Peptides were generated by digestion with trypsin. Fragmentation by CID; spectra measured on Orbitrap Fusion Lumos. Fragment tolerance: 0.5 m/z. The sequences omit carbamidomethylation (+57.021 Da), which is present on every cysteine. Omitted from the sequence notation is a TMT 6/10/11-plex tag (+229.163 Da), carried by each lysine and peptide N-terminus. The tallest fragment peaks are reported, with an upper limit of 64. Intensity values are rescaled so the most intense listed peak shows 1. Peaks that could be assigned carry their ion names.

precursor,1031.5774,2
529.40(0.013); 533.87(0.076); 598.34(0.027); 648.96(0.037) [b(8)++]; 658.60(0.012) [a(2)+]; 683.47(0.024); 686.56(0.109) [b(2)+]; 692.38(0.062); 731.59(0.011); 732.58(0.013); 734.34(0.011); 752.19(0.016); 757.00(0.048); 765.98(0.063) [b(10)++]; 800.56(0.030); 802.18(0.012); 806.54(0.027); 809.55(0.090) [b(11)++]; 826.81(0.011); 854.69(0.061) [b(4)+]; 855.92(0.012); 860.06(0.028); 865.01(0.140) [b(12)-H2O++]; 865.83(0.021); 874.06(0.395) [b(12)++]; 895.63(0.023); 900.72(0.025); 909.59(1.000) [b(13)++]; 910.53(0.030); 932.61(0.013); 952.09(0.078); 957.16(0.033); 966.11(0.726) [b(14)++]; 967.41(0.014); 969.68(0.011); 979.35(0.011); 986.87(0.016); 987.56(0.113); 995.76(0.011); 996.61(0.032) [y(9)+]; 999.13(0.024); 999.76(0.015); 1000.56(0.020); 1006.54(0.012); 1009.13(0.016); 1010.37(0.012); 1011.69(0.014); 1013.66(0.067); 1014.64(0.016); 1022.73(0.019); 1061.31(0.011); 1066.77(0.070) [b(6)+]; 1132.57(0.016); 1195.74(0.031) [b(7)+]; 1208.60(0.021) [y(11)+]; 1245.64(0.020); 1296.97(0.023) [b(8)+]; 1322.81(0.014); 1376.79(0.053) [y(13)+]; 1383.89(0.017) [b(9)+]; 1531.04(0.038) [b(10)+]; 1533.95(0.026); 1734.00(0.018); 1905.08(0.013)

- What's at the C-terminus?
  Leucine or isoleucine [L/I].

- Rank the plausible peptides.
  VKPAPDETSFSEALL - 0.99

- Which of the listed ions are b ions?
  b2, b4, b6, b7, b8, b9, b10, b11, b12, b13 and b14.

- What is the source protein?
  Interleukin enhancer-binding factor 2 (ILF2, Q12905), residues 44 to 58.